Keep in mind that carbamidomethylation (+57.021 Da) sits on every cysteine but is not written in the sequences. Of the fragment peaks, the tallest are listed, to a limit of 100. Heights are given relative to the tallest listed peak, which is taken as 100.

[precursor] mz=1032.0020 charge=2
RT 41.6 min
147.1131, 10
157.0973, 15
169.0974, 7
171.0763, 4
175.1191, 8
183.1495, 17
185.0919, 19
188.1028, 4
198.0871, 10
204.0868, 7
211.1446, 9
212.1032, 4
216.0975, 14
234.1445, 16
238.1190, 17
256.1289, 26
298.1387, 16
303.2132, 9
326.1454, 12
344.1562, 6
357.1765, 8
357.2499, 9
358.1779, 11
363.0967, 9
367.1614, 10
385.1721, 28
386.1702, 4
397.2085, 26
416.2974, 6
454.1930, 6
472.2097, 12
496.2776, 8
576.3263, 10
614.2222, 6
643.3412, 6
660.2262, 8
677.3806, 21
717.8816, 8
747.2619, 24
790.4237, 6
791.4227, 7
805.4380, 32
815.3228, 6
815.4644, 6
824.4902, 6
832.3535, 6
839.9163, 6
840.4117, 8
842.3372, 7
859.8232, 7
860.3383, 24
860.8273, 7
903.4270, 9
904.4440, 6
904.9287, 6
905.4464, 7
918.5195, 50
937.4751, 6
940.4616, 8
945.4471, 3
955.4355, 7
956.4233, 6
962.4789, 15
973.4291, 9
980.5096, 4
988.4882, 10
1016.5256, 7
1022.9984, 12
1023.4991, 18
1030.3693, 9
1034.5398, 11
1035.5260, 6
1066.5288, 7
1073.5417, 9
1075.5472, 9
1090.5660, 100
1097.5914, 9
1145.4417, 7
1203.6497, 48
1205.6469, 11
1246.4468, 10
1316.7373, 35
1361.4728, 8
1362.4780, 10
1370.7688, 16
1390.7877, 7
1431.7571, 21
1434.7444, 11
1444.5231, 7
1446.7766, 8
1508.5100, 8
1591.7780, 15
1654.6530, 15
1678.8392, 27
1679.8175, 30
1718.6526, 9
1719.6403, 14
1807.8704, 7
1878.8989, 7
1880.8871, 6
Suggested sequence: SPAESCDLLGDIQTCIRK
Estimated confidence: very strong, 99%
Modifications: only the fixed ones | Chemical formula: C84H143N25O31S2 | Calculated monoisotopic mass: 2061.9823 Da | Mass error: +3.5 ppm | Share of listed intensity explained: 58% | Taxon: Homo sapiens | Observed mass: 2061.989 Da | Order taken from the database: G10-D11
Identified fragments:
mz,ion
147.11,y1
303.21,y2
416.30,y3
576.33,y4
677.38,y5
805.44,y6
918.52,y7
1090.57,y9
1203.65,y10
1316.74,y11
1431.76,y12
1591.78,y13
1678.84,y14
839.92,y14^2+
1807.87,y15
904.44,y15^2+
1878.90,y16
988.49,y17^2+
185.09,b2
256.13,b3
385.17,b4
472.21,b5
747.26,b7
860.34,b8
973.43,b9
1016.53,y8-NH3
1073.54,y9-NH3
238.12,b3-H2O
367.16,b4-H2O
454.19,b5-H2O
614.22,b6-H2O
842.34,b8-H2O
157.10,a2
357.18,a4
832.35,a8
1023.00,precursor-H2O^2+
1023.50,precursor-NH3^2+
169.10,PA internal
298.14,PAE internal
363.10,SCD internal
660.23,PAESCD internal
840.41,y14^2+ iso1

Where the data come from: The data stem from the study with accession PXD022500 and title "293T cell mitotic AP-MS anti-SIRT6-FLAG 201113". Source organism: Homo sapiens. Recorded for this sample: strain: HEK293T; material: cells; treatment: paclitaxel (mitotic arrest); time: mitosis; medium: DMEM with 10% fetal bovine serum; extract: anti-FLAG immunoprecipitation, in-gel digest. Peptides were generated by digestion with trypsin. How were the spectra acquired? On Q Exactive HF, using HCD.